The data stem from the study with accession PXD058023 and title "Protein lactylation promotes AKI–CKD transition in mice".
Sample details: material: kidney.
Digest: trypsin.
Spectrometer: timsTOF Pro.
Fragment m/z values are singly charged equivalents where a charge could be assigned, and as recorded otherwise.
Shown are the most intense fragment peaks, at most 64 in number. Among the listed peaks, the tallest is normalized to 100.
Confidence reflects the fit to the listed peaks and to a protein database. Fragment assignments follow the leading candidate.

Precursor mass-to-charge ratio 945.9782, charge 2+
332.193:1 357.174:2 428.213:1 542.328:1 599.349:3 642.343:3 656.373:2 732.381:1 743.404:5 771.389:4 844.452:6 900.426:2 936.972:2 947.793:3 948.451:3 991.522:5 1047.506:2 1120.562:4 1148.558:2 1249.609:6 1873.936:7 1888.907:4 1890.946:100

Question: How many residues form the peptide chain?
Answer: Residue count: 17.

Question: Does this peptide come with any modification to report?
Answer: Yes. The peptide carries the following: hydroxyisobutyrylation on K5.

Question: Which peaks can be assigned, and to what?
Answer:
1890.95  precursor
844.45  y9
1249.61  y12
991.52  y10
743.40  y8
1120.56  y11
771.39  b6
642.34  b5
599.35  y6
656.37  y7
936.97  precursor-H2O++
900.43  b7
1047.51  b8
1148.56  b9
357.17  b3
542.33  y5
428.21  b4
732.38  y13++
332.19  y3

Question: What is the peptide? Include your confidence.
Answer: LNEAK[hydroxyisobutyryl]EEFTSGGPLGQK
Confidence: 90%

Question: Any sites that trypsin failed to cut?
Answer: No site was missed.

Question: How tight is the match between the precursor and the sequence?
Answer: Expected m/z 945.9758; deviation +2.5 ppm.